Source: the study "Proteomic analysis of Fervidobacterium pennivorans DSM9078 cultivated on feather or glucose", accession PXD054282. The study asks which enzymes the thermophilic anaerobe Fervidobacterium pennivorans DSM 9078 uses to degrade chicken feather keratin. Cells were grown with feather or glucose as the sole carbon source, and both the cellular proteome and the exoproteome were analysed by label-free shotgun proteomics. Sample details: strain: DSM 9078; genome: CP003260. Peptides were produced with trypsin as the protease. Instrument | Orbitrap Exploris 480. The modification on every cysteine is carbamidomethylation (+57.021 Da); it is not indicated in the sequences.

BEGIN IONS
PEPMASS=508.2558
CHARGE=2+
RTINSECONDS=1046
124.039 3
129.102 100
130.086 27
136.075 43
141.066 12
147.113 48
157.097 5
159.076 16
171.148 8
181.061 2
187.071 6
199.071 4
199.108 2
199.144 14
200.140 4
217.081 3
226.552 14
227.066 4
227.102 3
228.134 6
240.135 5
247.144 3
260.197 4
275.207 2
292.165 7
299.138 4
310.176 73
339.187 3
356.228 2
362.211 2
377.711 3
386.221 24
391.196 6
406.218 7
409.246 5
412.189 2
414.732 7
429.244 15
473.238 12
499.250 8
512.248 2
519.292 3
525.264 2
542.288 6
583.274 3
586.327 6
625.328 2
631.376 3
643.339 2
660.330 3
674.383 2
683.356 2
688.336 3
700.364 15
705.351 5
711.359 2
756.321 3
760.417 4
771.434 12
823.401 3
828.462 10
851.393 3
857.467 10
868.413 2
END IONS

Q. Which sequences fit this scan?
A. EDPERELK [very likely]

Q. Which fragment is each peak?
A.
147.113 y1
260.197 y2
674.383 y5
771.434 y6
386.221 y6++
756.321 b6
129.102 y1-H2O
130.086 y1-NH3
377.711 y6-NH3++
227.066 b2-H2O
851.393 b7-H2O
217.081 a2
499.250 precursor-H2O++
512.248 int PERE
625.328 int PEREL

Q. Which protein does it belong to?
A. Methenyl tetrahydrofolate cyclohydrolase (Ferpe_1443, H9UDC1), residues 98 to 105.

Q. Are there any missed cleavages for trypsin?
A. 1, C-terminal to R5.